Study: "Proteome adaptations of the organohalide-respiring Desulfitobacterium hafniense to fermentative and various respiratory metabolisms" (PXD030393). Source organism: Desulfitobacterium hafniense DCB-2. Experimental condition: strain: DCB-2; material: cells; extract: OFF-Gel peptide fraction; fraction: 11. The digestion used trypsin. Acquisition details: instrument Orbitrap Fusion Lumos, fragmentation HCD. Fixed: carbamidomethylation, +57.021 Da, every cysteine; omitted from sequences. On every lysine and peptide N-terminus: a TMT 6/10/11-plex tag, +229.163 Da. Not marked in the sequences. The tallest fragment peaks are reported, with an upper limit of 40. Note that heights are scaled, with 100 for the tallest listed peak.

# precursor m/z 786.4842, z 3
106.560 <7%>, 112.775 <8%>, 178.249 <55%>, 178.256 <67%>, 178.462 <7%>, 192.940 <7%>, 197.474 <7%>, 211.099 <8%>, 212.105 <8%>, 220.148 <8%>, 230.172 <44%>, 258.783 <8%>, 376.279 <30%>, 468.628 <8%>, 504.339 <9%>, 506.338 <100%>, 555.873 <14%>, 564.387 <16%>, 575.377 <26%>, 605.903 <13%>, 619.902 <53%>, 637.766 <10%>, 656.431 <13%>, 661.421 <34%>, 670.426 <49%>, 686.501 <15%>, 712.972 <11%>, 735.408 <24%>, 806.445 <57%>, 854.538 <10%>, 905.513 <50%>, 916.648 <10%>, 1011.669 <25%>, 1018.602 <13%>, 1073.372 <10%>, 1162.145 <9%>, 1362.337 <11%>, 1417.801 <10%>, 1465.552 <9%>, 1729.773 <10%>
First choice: VKPLDVQTIVACAQK - secure
Mods: only the fixed ones
Theoretical neutral mass: 2356.4121 Da
Precursor error: +7.9 ppm
Backbone bonds with an ion: 11 of 14
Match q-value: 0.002
Source protein: Transketolase central region (Dhaf_4744, B8FYY7)
Observed mass: 2356.431 Da
Specificity: one end was not made by the enzyme
Residues whose order the peaks leave open: V1-K2, P3-D5
Identified fragments: 376.28 y1+; 504.34 y2+; 575.38 y3+; 735.41 y4+; 806.45 y5+; 905.51 y6+; 1018.60 y7+; 686.50 b2+; 1011.67 b5+; 506.34 b5++; 555.87 b6++; 619.90 b7++; 670.43 b8++; 661.42 b8-H2O++; 230.17 tag ion